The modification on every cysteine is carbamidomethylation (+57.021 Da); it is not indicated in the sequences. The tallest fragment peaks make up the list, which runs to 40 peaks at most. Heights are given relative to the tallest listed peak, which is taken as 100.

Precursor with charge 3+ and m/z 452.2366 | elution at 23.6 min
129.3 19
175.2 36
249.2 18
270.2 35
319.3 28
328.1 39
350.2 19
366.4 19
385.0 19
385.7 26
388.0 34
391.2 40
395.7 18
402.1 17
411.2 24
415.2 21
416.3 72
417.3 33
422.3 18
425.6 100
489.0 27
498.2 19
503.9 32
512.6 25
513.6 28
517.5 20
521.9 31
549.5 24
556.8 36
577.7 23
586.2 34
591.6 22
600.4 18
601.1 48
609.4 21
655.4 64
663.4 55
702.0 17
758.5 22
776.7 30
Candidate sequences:
1. ALKASSAAPAHGHH, fairly confident, 90%
Calculated mass: 1353.6902 Da | Mass error: -1.6 ppm | Bonds covered: 5 of 13 | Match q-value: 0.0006 | Protein: ATP synthase F(0) complex subunit j, mitochondrial (ATP5MJ, P14790) | Location: 47-60
Fragment annotation:
- y3, 350.2
- y6, 655.4
- y6^2, 328.1
- y11^2, 521.9
- y12^2, 586.2
- y12^3, 391.2
- b13^2, 600.4
- b4-H2O, 366.4

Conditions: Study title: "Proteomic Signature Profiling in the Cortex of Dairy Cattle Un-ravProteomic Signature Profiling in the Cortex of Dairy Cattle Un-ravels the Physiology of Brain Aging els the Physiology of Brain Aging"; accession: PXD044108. This sample is of Bos taurus origin. Recorded for this sample: material: brain cortex; health: healthy; treatment: adult (7-12 years). Proteins were cut into peptides with trypsin. Acquisition: CID on LTQ Orbitrap. Fragment m/z values are accurate only to about 0.5.